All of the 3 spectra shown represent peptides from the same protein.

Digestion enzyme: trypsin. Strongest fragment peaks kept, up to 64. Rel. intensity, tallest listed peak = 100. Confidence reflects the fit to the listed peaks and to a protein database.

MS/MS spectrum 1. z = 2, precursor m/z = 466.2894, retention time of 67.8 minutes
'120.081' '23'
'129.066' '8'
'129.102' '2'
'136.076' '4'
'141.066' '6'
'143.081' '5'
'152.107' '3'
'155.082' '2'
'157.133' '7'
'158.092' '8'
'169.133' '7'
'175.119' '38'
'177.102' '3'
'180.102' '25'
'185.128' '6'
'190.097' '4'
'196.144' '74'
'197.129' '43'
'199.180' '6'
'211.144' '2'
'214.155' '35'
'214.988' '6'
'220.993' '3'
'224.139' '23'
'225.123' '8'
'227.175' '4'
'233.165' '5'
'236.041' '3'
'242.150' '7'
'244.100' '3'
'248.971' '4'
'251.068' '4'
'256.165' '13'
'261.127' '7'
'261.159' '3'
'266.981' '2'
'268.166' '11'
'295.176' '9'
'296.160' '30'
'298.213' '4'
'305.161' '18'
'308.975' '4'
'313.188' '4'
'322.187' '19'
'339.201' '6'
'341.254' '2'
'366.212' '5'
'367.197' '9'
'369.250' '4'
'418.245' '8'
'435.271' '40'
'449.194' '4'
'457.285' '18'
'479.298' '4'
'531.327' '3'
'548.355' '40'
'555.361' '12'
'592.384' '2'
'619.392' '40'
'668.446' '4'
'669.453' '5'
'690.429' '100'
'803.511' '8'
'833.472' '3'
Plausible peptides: {"QLAALLFR": "99%"}
Fragment assignments:
- y1, 175.119
- y2, 322.187
- y3, 435.271
- y4, 548.355
- y5, 619.392
- y6, 690.429
- y7, 803.511
- b2, 242.150
- b3, 313.188
- y1-NH3, 158.092
- y2-NH3, 305.161
- y3-NH3, 418.245
- y4-NH3, 531.327
- b2-H2O, 224.139
- b2-NH3, 225.123
- b3-H2O, 295.176
- b3-NH3, 296.160
- b4-H2O, 366.212
- b4-NH3, 367.197
- b5-H2O, 479.298
- b6-H2O, 592.384
- a2, 214.155
- prec-H2O^2, 457.285
- internal AA, 143.081
- internal LA-CO, 157.133
- internal LA, 185.128
- internal LL-CO, 199.180
- internal LL, 227.175
- internal LF-CO, 233.165
- internal LAA, 256.165
- internal LF, 261.159
- internal ALL, 298.213
- internal LAAL, 369.250
- immonium F, 120.081

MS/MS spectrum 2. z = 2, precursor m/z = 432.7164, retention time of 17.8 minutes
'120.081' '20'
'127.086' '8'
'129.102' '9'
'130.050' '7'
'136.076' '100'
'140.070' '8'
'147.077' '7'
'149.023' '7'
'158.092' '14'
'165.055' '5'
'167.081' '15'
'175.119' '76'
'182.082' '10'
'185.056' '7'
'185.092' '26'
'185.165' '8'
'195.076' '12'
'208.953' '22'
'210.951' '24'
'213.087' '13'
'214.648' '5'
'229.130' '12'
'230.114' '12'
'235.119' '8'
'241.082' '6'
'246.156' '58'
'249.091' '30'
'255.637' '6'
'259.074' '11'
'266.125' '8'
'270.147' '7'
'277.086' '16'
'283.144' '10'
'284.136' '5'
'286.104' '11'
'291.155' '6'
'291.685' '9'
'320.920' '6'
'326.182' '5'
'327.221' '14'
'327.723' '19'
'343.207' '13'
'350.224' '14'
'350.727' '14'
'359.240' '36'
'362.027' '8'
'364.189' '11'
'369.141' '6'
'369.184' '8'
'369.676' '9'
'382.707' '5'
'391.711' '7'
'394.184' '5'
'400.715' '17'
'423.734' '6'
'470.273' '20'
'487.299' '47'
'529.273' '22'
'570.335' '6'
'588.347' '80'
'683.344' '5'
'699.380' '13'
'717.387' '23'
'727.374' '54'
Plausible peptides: {"M[Oxidation]ETQIAR": "99%"}
Fragment assignments:
- y1, 175.119
- y2, 246.156
- y3, 359.240
- y4, 487.299
- y5, 588.347
- y6, 717.387
- b2, 277.086
- y1-NH3, 158.092
- y2-NH3, 229.130
- y4-NH3, 470.273
- y5-H2O, 570.335
- y6-H2O, 699.380
- b2-CH4SO, 213.087
- b2-H2O, 259.074
- a2, 249.091
- prec-CH4SO^2, 400.715
- internal TQ, 230.114

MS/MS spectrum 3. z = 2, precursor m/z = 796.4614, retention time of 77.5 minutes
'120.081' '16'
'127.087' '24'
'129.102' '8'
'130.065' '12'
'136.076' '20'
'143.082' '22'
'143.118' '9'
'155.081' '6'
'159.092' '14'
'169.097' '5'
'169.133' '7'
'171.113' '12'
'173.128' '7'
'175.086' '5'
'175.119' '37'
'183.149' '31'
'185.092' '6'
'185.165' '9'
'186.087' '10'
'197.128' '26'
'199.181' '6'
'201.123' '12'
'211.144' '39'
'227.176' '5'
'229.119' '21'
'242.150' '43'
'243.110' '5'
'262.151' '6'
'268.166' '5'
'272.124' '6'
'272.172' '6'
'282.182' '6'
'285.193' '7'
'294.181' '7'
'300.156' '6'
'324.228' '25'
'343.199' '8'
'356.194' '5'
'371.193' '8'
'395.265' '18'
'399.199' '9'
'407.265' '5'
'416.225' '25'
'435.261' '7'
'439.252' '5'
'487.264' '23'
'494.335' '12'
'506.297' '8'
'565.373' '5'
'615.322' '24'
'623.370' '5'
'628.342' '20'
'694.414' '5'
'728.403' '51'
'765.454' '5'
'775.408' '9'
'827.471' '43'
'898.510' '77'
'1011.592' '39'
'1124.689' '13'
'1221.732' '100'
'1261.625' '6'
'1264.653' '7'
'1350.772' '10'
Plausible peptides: {"AAVEPLLAVIQAPGSR": "99%"}
Fragment assignments:
- y1, 175.119
- y2, 262.151
- y4, 416.225
- y5, 487.264
- y6, 615.322
- y7, 728.403
- y8, 827.471
- y9, 898.510
- y10, 1011.592
- y10^2, 506.297
- y11, 1124.689
- y12, 1221.732
- y13, 1350.772
- b2, 143.082
- b3, 242.150
- b4, 371.193
- b7, 694.414
- b8, 765.454
- y4-NH3, 399.199
- a4, 343.199
- internal PG-CO, 127.087
- internal AV-CO, 143.118
- internal PG, 155.081
- internal AP, 169.097
- internal AV, 171.113
- internal PL-CO, 183.149
- internal LL-CO, 199.181
- internal VE-CO, 201.123
- internal PL, 211.144
- internal LL, 227.176
- internal VE, 229.119
- internal AVE, 300.156
- internal PLL, 324.228
- internal PLLA, 395.265
- internal VEPL, 439.252
- internal PLLAV, 494.335

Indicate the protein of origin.
Importin N-terminal domain-containing protein (PTSG_10377, F2UR49, Salpingoeca rosetta).

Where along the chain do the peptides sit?
QLAALLFR (58-65), METQIAR (224-230), AAVEPLLAVIQAPGSR (970-985).

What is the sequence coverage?
3% of the sequence (31 out of 1085 residues).